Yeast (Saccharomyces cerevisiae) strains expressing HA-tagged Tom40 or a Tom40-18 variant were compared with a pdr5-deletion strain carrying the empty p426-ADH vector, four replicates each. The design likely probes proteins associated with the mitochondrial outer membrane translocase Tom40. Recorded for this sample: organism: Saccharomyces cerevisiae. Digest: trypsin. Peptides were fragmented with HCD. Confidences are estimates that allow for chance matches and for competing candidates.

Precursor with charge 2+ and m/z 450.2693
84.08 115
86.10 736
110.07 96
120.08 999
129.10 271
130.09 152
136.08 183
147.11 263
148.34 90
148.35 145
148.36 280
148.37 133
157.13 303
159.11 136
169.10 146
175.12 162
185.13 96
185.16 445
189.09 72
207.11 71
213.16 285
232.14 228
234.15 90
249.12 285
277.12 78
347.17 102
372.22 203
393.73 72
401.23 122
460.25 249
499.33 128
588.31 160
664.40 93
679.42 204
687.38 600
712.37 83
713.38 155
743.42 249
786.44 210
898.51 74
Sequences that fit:
#1 LVVENLGR 98%
Calculated monoisotopic mass: 898.5236 Da; Explained intensity: 34%; Backbone bonds with an ion: 5 of 7; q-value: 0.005; Observed mass: 898.524 Da; Order not fixed by the main ion series: E4-L6
What each peak is:
84.08 115 ?
86.10 736 immonium L/I
110.07 96 ?
120.08 999 ?
129.10 271 ?
130.09 152 ?
136.08 183 ?
147.11 263 ?
148.34 90 ?
148.35 145 ?
148.36 280 ?
148.37 133 ?
157.13 303 ?
159.11 136 ?
169.10 146 ?
175.12 162 y1
185.13 96 ?
185.16 445 a2
189.09 72 ?
207.11 71 ?
213.16 285 b2
232.14 228 y2
234.15 90 ?
249.12 285 ?
277.12 78 ?
347.17 102 ?
372.22 203 ?
393.73 72 y7²⁺
401.23 122 ?
460.25 249 ?
499.33 128 ?
588.31 160 y5
664.40 93 ?
679.42 204 ?
687.38 600 y6
712.37 83 ?
713.38 155 ?
743.42 249 ?
786.44 210 y7
898.51 74 ?